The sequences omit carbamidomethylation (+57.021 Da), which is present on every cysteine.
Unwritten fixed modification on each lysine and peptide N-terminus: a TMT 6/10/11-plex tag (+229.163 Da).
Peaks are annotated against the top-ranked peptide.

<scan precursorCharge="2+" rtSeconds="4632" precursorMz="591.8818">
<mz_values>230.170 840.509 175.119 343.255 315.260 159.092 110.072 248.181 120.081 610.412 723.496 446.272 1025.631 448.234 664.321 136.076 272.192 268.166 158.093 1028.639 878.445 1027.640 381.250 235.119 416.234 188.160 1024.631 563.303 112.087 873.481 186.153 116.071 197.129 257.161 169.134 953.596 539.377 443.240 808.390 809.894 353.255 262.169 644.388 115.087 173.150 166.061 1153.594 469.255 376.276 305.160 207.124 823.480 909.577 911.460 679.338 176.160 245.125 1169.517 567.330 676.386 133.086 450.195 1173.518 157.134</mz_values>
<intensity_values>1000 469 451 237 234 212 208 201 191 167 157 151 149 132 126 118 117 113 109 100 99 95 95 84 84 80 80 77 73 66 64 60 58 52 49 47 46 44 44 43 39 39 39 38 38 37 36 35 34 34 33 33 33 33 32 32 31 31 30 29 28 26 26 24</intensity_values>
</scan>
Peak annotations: 175.119 y(1) +R, 644.388 y(5), 840.509 y(7) +PV, 343.255 b(1) +L, 539.377 b(3) +PV, 610.412 b(4) +A, 723.496 b(5) +L, 909.577 b(6) +W, 158.093 y(1)-NH3, 257.161 y(2)-NH3, 443.240 y(3)-NH3, 823.480 y(7)-NH3, 315.260 a(1), 268.166 int(PVA), 381.250 int(PVAL), 567.330 int(PVALW), 112.087 imm. R-NH3, 159.092 imm. W, 230.170 intact tag
Peptide candidates:
1. LPVALWVR (very high, 99%)
PTMs: only the fixed ones; Matched intensity: 53%; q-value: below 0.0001; Observed mass: 1181.749 Da; Residues the ladder does not order: P2-V3

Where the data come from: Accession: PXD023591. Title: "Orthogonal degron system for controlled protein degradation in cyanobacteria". The biological material was derived from Synechococcus elongatus PCC 7942 = FACHB-805. The study installs and optimizes an orthogonal degron system for inducible, controlled protein degradation in the cyanobacterium Synechococcus elongatus PCC 7942. Proteome-wide effects were assessed by TMT-labelled quantitative proteomics comparing uninduced cultures with cultures induced for 2 h and 4 h, three replicates each, all multiplexed in one run. The proteins had been digested by trypsin.